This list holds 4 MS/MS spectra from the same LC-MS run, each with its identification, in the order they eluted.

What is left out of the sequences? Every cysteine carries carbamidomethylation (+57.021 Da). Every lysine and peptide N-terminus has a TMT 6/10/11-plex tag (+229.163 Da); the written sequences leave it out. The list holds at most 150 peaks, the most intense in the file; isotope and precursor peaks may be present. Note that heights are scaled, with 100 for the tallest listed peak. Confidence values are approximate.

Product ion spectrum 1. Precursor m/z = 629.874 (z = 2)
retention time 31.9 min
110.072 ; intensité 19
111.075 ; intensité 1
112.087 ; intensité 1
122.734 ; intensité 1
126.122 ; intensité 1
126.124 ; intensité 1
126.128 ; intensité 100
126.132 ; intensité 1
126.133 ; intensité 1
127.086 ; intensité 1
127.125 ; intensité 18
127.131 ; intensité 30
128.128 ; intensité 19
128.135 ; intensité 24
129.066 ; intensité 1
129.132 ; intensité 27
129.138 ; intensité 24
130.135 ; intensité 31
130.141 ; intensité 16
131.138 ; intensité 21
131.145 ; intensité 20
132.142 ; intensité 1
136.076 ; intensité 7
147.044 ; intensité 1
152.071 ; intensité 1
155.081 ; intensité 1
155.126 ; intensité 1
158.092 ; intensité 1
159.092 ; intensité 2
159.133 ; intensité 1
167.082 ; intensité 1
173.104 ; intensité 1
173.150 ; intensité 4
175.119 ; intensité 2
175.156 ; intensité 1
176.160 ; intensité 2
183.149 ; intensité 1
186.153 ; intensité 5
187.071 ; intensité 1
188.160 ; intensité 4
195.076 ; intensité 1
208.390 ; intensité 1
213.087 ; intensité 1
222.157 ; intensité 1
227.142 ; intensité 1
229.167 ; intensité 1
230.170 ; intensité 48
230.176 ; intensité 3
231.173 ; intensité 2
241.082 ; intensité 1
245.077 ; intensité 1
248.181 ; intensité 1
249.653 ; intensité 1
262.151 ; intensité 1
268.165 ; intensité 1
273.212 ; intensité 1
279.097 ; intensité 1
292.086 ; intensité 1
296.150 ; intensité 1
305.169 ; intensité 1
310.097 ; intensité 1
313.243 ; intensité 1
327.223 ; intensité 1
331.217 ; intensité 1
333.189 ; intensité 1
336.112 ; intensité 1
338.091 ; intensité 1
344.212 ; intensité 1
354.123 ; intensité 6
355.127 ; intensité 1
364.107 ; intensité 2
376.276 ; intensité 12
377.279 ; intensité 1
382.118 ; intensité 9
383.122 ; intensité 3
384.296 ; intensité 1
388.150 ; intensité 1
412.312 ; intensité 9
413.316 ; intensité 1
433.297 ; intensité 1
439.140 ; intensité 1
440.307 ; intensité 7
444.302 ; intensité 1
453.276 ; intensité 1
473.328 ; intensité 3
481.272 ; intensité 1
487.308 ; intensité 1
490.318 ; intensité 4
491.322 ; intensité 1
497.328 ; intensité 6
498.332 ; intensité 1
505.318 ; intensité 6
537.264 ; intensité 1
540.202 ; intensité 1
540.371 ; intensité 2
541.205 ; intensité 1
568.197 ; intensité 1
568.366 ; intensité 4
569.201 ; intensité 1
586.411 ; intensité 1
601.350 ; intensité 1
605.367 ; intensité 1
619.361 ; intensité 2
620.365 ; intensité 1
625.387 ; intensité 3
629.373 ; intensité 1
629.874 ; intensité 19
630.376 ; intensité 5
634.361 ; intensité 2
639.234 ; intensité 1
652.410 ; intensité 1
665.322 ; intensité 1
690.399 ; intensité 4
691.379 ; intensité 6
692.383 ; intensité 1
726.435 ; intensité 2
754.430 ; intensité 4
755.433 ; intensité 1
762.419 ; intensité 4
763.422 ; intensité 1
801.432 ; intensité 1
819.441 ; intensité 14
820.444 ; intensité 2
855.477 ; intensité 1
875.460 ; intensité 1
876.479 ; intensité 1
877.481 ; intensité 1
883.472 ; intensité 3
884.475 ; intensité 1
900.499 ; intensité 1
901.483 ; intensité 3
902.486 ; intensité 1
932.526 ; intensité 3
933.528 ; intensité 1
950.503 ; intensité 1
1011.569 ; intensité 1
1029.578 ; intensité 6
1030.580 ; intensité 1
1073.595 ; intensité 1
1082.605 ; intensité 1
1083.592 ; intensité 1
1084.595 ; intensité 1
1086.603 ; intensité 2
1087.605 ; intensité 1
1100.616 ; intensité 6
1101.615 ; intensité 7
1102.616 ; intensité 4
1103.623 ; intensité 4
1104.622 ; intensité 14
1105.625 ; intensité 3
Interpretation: PIGAGEEK (99%)
Theoretical neutral mass: 1257.7334 Da
Matched intensity: 73%
Protein match: Threonine--tRNA ligase 1, cytoplasmic (TARS1, P26639)
Protein's organism: Homo sapiens
Measured neutral mass: 1257.733 Da
Order taken from the database: none
Annotated peaks: y1 376.28, y2 505.32, y3 634.36, y4 691.38, y5 762.42, y6 819.44, y7 932.53, b1 327.22, b2 440.31, b3 497.33, b4 568.37, b5 625.39, b6 754.43, b7 883.47, y2-H2O 487.31, y6-H2O 801.43, a2 412.31, a4 540.37, a6 726.44, a7 855.48, precursor++ 629.87, tag ion 230.17, reporter ion 126.12, reporter ion 126.12, reporter ion 126.13, reporter ion 126.13, reporter ion 126.13, reporter ion 127.13, reporter ion 127.13, reporter ion 128.13, reporter ion 128.14, reporter ion 129.13, reporter ion 129.14, reporter ion 130.14, reporter ion 130.14, reporter ion 131.14, reporter ion 131.15, reporter ion 13C 132.14, tag ion 13C 231.17, y1 13C 377.28, a2 13C 413.32, b3 13C 498.33, precursor++ 13C 630.38, y4 13C 692.38, b6 13C 755.43, y5 13C 763.42, y6 13C 820.44, b7 13C 884.48, y7 13C 933.53

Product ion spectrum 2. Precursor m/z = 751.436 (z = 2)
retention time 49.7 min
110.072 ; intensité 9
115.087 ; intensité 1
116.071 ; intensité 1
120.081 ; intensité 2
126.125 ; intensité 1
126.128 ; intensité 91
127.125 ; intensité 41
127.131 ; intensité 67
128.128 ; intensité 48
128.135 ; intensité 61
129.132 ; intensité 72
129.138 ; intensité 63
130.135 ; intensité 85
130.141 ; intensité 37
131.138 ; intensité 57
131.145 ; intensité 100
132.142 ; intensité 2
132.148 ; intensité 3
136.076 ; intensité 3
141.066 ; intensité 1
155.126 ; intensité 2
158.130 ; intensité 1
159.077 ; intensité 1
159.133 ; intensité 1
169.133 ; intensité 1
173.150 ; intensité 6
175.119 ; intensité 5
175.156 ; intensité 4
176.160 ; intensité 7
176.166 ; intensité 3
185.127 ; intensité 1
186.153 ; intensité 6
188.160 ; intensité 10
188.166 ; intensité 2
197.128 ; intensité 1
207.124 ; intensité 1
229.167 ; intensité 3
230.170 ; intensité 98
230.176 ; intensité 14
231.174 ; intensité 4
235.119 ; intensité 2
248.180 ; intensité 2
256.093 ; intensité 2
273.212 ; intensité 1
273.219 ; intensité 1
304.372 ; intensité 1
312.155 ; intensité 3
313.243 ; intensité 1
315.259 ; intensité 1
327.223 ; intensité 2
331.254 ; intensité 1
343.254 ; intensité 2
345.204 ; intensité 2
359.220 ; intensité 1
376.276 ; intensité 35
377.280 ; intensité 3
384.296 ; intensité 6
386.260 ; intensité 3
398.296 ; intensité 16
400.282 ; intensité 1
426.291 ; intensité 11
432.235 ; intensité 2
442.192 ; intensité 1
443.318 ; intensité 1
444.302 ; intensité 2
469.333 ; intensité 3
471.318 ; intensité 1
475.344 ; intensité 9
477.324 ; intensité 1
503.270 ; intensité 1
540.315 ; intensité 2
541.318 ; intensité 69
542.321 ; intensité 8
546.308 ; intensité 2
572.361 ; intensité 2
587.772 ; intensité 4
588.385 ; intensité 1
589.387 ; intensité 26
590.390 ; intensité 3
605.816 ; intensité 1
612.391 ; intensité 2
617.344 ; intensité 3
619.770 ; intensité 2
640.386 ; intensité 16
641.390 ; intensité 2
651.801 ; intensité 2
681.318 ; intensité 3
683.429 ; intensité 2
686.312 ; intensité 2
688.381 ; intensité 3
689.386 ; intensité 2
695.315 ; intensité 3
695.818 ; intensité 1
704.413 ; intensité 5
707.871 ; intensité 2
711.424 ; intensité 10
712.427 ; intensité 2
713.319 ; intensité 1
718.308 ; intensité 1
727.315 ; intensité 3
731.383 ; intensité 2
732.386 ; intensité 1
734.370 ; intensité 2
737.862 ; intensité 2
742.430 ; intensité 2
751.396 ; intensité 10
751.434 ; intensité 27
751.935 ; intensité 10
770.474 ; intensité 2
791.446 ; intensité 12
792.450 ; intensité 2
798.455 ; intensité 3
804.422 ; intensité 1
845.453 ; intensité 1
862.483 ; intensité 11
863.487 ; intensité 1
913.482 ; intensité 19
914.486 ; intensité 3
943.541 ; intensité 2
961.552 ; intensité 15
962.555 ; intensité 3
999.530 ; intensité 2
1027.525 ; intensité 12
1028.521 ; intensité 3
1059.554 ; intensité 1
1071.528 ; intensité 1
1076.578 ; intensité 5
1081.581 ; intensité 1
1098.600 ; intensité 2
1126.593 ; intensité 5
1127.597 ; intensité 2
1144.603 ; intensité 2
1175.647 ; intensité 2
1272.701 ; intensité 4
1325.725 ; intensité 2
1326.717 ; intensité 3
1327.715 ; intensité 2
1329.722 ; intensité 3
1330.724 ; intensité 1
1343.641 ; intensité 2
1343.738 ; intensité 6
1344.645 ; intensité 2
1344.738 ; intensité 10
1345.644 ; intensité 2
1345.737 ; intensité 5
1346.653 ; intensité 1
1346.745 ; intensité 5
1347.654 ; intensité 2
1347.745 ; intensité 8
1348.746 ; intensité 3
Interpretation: PVDVASDNVK (99%)
Theoretical neutral mass: 1500.8554 Da
Matched intensity: 82%
Protein match: Trimeric intracellular cation channel type B (TMEM38B, Q9NVV0)
Protein's organism: Homo sapiens
Measured neutral mass: 1500.857 Da
Order taken from the database: none
Annotated peaks: y1 376.28, y2 475.34, y3 589.39, y4 704.41, y5 791.45, y6 862.48, y7 961.55, y8 1076.58, y9 1175.65, b1 327.22, b2 426.29, b3 541.32, b4 640.39, b5 711.42, b6 798.46, b7 913.48, b8 1027.53, b9 1126.59, y3-NH3 572.36, y6-NH3 845.45, y7-H2O 943.54, y8-NH3 1059.55, a2 398.30, a4 612.39, a5 683.43, a8 999.53, a9 1098.60, precursor-H2O++ 742.43, precursor++ 751.43, internal-AS-H2O 141.07, internal-AS 159.08, tag ion 230.17, reporter ion 126.13, reporter ion 126.13, reporter ion 127.13, reporter ion 127.13, reporter ion 128.13, reporter ion 128.14, reporter ion 129.13, reporter ion 129.14, reporter ion 130.14, reporter ion 130.14, reporter ion 131.14, reporter ion 131.15, reporter ion 13C 132.14, reporter ion 13C 132.15, tag ion 13C 231.17, y1 13C 377.28, b3 13C 542.32, y3 13C 590.39, b4 13C 641.39, b5 13C 712.43, precursor++ 13C 751.94, y5 13C 792.45, y6 13C 863.49, b7 13C 914.49, y7 13C 962.56, b8 13C 1028.52, b9 13C 1127.60

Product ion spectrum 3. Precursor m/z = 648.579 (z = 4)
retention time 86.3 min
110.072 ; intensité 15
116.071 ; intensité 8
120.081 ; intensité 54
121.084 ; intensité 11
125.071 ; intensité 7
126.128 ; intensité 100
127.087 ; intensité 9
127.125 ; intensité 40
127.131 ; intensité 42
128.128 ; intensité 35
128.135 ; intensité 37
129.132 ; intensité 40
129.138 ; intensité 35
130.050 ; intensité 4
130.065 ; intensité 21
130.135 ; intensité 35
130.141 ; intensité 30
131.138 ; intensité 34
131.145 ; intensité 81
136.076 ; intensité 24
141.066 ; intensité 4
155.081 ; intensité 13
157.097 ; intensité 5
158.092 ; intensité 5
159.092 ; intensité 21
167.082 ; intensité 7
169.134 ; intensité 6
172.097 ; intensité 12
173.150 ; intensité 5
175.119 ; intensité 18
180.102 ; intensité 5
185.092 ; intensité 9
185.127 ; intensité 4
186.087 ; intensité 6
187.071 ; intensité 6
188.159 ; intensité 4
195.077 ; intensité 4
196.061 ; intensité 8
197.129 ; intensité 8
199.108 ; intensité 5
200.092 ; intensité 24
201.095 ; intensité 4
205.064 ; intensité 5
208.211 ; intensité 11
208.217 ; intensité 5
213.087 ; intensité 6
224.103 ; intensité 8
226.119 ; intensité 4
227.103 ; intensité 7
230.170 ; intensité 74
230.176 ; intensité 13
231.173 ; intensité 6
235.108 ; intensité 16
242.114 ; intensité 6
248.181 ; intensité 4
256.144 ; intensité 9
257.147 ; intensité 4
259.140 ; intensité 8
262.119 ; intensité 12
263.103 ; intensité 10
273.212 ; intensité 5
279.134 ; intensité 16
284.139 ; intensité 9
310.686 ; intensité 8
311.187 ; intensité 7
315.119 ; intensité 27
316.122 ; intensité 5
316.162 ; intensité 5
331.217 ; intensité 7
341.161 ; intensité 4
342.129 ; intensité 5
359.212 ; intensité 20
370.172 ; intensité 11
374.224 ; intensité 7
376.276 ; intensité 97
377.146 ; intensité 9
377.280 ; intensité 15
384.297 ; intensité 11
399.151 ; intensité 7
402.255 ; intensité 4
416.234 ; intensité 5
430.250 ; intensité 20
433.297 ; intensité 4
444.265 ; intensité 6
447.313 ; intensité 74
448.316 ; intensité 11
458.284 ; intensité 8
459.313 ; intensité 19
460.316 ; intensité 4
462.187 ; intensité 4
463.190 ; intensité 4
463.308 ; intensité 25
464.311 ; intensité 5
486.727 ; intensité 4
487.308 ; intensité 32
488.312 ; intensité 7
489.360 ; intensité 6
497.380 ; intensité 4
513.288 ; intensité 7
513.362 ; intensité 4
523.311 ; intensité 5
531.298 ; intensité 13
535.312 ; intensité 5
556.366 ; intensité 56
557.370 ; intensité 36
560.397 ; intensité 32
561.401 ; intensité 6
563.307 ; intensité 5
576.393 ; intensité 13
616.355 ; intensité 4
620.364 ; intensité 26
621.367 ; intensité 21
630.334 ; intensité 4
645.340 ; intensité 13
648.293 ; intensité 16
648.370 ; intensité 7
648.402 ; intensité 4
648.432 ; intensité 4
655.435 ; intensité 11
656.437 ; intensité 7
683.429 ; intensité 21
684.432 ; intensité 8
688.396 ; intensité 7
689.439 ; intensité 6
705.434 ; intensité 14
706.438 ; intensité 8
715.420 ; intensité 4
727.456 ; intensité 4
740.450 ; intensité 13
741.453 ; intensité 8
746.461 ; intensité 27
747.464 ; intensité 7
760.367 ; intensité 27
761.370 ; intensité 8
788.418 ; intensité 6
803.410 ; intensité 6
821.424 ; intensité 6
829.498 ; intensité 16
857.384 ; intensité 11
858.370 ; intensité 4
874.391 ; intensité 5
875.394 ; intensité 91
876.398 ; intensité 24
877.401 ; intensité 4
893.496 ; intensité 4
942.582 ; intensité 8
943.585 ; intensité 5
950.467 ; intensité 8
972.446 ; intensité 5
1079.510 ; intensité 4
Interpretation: EATNDDPWGPSGQLM[Oxidation]GEIAK with an M+1 precursor (99%)
Theoretical neutral mass: 2589.2787 Da
Matched intensity: 54%
Protein match: Clathrin interactor 1 (CLINT1, Q14677)
Protein's organism: Homo sapiens
Measured neutral mass: 2590.287 Da (M+1 peak)
Order taken from the database: W8-L14
Annotated peaks: y1 376.28, y2 447.31, y3 560.40, y4 689.44, y5 746.46, y6 893.50, b1 359.21, b2 430.25, b3 531.30, b4 645.34, b5 760.37, b6 875.39, b7 972.45, y6-CH4SO 829.50, y7-CH4SO 942.58, b3-H2O 513.29, b6-H2O 857.38, b6-NH3 858.37, a1 331.22, a2 402.26, internal-GPS-H2O 224.10, internal-GPS 242.11, internal-PWG 341.16, internal-PSGQ 370.17, immonium W 159.09, tag ion 230.17, reporter ion 126.13, reporter ion 127.13, reporter ion 127.13, reporter ion 128.13, reporter ion 128.14, reporter ion 129.13, reporter ion 129.14, reporter ion 130.14, reporter ion 130.14, reporter ion 131.14, reporter ion 131.15, tag ion 13C 231.17, y1 13C 377.28, y2 13C 448.32, y3 13C 561.40, y5 13C 747.46, b5 13C 761.37, b6 13C 876.40, b6 13C2 877.40, y7-CH4SO 13C 943.59

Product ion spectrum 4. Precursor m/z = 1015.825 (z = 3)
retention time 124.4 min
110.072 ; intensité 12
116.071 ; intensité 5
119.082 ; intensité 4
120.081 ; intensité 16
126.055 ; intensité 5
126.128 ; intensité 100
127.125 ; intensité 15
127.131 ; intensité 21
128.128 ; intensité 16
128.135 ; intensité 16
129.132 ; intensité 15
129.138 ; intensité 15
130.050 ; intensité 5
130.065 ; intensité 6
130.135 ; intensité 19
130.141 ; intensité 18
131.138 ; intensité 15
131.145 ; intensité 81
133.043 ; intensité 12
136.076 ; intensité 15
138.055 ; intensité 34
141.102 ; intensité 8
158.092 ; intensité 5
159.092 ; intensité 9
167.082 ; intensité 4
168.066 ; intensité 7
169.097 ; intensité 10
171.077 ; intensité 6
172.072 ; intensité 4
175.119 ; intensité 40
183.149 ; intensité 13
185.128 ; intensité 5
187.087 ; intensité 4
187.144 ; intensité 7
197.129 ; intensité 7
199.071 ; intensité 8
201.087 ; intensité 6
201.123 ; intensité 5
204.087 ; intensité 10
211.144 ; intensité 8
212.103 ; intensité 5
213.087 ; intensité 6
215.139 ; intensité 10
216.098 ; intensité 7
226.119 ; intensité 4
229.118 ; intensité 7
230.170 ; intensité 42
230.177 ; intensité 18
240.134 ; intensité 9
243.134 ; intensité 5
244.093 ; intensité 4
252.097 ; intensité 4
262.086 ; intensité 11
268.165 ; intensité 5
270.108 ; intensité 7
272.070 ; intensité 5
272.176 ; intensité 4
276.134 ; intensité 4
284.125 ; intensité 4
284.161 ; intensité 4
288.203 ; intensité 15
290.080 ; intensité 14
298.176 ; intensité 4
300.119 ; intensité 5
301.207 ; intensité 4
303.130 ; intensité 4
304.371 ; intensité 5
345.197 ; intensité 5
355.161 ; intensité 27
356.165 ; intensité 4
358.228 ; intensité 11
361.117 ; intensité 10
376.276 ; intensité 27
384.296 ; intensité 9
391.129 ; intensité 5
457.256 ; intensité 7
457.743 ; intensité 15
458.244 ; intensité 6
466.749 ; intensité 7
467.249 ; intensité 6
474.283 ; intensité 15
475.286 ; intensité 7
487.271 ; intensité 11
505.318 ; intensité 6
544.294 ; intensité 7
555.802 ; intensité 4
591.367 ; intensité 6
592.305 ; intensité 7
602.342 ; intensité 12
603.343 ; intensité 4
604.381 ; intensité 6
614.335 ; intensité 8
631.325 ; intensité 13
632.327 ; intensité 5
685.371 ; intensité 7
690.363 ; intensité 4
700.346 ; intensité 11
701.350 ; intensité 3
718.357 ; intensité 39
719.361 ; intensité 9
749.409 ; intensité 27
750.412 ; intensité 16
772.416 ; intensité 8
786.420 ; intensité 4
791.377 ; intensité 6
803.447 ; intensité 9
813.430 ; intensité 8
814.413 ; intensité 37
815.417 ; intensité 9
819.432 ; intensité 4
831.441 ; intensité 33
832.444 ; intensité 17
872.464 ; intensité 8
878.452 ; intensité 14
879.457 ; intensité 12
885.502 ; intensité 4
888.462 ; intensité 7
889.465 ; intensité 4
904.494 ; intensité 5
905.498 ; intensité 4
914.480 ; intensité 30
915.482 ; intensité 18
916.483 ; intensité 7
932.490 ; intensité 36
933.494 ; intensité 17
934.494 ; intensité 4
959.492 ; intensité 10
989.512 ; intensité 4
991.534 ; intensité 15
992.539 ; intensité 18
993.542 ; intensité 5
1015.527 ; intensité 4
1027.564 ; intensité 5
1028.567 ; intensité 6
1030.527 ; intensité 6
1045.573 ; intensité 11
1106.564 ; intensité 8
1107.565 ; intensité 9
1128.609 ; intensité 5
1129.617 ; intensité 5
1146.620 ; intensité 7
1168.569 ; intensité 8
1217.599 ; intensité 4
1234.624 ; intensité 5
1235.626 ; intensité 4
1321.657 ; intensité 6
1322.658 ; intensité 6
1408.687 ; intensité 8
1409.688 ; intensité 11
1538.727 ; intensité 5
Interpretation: QEGSSLTLTCEAESSQDLEFQWLR with an M+2 precursor (99%)
Theoretical neutral mass: 3042.4443 Da
Matched intensity: 71%
Protein match: Cell surface glycoprotein MUC18 (MCAM, P43121)
Protein's organism: Homo sapiens
Measured neutral mass: 3044.453 Da (M+2 peak)
Order taken from the database: C10-E13
Annotated peaks: y1 175.12, y2 288.20, y3 474.28, y4 602.34, y5 749.41, y6 878.45, y7 991.53, y8 1106.56, y9 1234.62, y10 1321.66, y11 1408.69, b1 358.23, b2 487.27, b3 544.29, b4 631.33, b5 718.36, b6 831.44, b7 932.49, b8 1045.57, b9 1146.62, y1-NH3 158.09, y3-NH3 457.26, y9-NH3 1217.60, b5-H2O 700.35, b6-H2O 813.43, b6-NH3 814.41, b7-H2O 914.48, b8-H2O 1027.56, b9-H2O 1128.61, a5 690.36, a6 803.45, a7 904.49, internal-LT-CO 187.14, internal-LT-H2O 197.13, internal-EA 201.09, internal-SL 201.12, internal-LT 215.14, internal-SQ 216.10, internal-DL 229.12, internal-LE 243.13, internal-QD 244.09, internal-TC 262.09, internal-CE-H2O 272.07, internal-FQ 276.13, internal-CE 290.08, internal-SSQ 303.13, internal-CEA 361.12, internal-TCE 391.13, immonium F 120.08, immonium C(cam) 133.04, immonium W 159.09, tag ion 230.17, reporter ion 126.13, reporter ion 127.13, reporter ion 127.13, reporter ion 128.13, reporter ion 128.14, reporter ion 129.13, reporter ion 129.14, reporter ion 130.14, reporter ion 130.14, reporter ion 131.14, reporter ion 131.15, y3 13C 475.29, y4 13C 603.34, b4 13C 632.33, b5-H2O 13C 701.35, b5 13C 719.36, y5 13C 750.41, b6-NH3 13C 815.42, b6 13C 832.44, y6 13C 879.46, a7 13C 905.50, b7-H2O 13C 915.48, b7-H2O 13C2 916.48, b7 13C 933.49, b7 13C2 934.49, y7 13C 992.54, y7 13C2 993.54, b8-H2O 13C 1028.57, y8 13C 1107.57, b9-H2O 13C 1129.62, y9 13C 1235.63, y10 13C 1322.66, y11 13C 1409.69

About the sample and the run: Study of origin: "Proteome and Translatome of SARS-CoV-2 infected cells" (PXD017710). This one is from Homo sapiens. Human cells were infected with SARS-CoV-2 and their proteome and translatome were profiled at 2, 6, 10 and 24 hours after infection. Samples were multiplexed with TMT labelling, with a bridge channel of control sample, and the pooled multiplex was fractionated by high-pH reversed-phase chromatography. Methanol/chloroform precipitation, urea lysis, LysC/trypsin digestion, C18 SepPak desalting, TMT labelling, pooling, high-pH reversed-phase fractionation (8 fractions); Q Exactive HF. Experimental condition: run type: fraction series; material: cells; fraction: 3. The digestion used trypsin. Run on Q Exactive HF, fragmented with HCD.